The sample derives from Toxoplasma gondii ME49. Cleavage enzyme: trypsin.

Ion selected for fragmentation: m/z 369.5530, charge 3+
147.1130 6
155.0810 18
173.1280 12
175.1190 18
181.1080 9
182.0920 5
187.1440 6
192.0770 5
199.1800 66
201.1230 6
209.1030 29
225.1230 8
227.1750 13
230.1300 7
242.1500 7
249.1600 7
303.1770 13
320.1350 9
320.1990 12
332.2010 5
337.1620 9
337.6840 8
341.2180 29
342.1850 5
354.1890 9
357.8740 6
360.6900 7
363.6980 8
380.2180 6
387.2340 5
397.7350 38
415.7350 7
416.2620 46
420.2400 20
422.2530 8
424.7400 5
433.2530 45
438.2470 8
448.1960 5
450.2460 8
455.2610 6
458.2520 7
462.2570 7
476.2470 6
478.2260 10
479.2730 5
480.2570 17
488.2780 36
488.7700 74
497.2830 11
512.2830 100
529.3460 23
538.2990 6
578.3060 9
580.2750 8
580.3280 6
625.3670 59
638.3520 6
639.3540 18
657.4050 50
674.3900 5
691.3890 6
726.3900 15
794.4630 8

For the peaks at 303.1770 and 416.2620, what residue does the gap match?
The peaks are 113.0850 apart, matching leucine or isoleucine (L/I) with residue mass 113.0841.

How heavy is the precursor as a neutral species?
Computed: 1105.637 Da. Method: (m/z − 1.00728) × 3.

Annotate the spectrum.
y1 +R = 175.1190, y2 +Q = 303.1770, y3 +L = 416.2620, y4 +I = 529.3460, y5 +Q = 657.4050, y6 +H = 794.4630, y6^2+ = 397.7350, y7^2+ +A = 433.2530, y8^2+ +Q = 497.2830, b2 +LQ = 242.1500, b4 +AH = 450.2460, b5 +Q = 578.3060, b6 +I = 691.3890, y7-NH3^2+ = 424.7400, y8-NH3^2+ = 488.7700, b2-NH3 = 225.1230, b6-NH3^2+ = 337.6840, b8-NH3^2+ = 458.2520, a4 = 422.2530, QAH internal = 337.1620

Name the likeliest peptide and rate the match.
LQAHQILQR
Estimated confidence: near certain, 99%

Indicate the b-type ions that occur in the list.
b2, b4, b5 and b6.

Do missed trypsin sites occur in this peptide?
Missed cleavages: none.